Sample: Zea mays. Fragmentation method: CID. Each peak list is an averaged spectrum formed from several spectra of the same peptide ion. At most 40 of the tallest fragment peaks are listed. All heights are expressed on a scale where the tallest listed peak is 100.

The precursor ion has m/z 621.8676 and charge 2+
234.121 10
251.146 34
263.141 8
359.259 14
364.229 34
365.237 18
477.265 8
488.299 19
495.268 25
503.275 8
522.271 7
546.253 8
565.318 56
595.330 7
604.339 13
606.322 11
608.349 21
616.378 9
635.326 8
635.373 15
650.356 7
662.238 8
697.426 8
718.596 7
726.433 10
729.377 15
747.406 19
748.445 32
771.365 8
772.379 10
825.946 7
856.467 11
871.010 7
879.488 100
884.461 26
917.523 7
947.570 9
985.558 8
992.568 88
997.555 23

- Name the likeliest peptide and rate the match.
  LHLMLFELVK
Assignment confidence: 99%

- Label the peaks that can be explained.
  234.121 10 unassigned
251.146 34 b2
263.141 8 unassigned
359.259 14 y3
364.229 34 b3
365.237 18 b3 iso1
477.265 8 unassigned
488.299 19 y4
495.268 25 b4
503.275 8 internal-LFEL
522.271 7 unassigned
546.253 8 unassigned
565.318 56 y9++
595.330 7 unassigned
604.339 13 unassigned
606.322 11 unassigned
608.349 21 b5
616.378 9 unassigned
635.326 8 unassigned
635.373 15 y5
650.356 7 unassigned
662.238 8 unassigned
697.426 8 unassigned
718.596 7 unassigned
726.433 10 unassigned
729.377 15 unassigned
747.406 19 unassigned
748.445 32 y6
771.365 8 unassigned
772.379 10 unassigned
825.946 7 unassigned
856.467 11 a7
871.010 7 unassigned
879.488 100 y7
884.461 26 b7
917.523 7 unassigned
947.570 9 unassigned
985.558 8 unassigned
992.568 88 y8
997.555 23 unassigned

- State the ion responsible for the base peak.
  Ion: y7. m/z: 879.488. Corresponds to the last 7 residues (MLFELVK), charge 1+.